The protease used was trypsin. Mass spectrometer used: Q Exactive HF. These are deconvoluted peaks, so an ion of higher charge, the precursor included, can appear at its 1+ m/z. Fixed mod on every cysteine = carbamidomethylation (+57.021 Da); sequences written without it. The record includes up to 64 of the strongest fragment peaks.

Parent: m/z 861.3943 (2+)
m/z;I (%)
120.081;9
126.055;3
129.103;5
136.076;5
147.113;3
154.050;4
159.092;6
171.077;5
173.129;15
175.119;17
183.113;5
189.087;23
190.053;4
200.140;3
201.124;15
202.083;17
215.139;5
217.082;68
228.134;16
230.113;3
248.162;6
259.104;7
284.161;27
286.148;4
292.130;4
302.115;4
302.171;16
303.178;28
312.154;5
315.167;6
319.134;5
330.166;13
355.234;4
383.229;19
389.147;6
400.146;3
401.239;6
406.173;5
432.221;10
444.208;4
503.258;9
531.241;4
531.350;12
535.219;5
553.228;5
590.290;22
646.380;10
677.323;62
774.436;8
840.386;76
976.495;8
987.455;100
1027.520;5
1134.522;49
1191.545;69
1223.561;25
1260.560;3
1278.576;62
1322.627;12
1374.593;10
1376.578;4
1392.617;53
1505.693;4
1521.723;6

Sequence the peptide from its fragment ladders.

The precursor sits at m/z 861.3943 with charge 2+, so the neutral mass is 1720.774 Da.

y ions: C-terminus first, starting mass water plus a proton (19.018):
y1 175.119: +156.101 = R
y2 303.178: +128.059 = Q
y3 432.221: +129.043 = E
y4 503.258: +71.037 = A
y5 590.290: +87.032 = S
y6 677.323: +87.033 = S
y7 840.386: +163.063 = Y
y8 987.455: +147.069 = F
y9 1134.522: +147.067 = F
y10 1191.545: +57.023 = G
y11 1278.576: +87.031 = S
y12 1392.617: +114.041 = N
y13 1505.693: +113.076 = L/I
From the last y ion up to MH+: 216.09 = a gap (could be D + T, or E + S, in either order)

Start at 1.007 (a proton) and follow the b series from the N-terminus:
b2 217.082: +216.075 = a gap (could be D + T, or E + S, in either order)
b3 330.166: +113.084 = L/I
b4 444.208: +114.042 = N
b5 531.241: +87.033 = S

The steps fix [216.075]LNSGFFYSSAEQR, where a mass stands for residues that they leave open. Read L as L or I.

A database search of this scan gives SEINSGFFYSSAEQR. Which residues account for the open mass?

SE weighs 216.075, for the gap of 216.075.
The whole peptide comes to 1720.769 Da, against 1720.774 measured.

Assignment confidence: 0.99
Marked peaks:
imm. F 120.081
imm. Y 136.076
y1 175.119
a2 189.087
internal IN-CO 200.140
internal NS 202.083
b2 217.082
internal IN 228.134
internal NSG 259.104
y2-NH3 286.148
internal SGF 292.130
a3 302.171
y2 303.178
b3-H2O 312.154
internal INS 315.167
b3 330.166
internal NSGF 406.173
y3 432.221
b4 444.208
y4 503.258
b5 531.241
y5 590.290
y6 677.323
y7 840.386
y8 987.455
y9 1134.522
y10 1191.545
y11-H2O 1260.560
y11 1278.576
y12 1392.617
y13 1505.693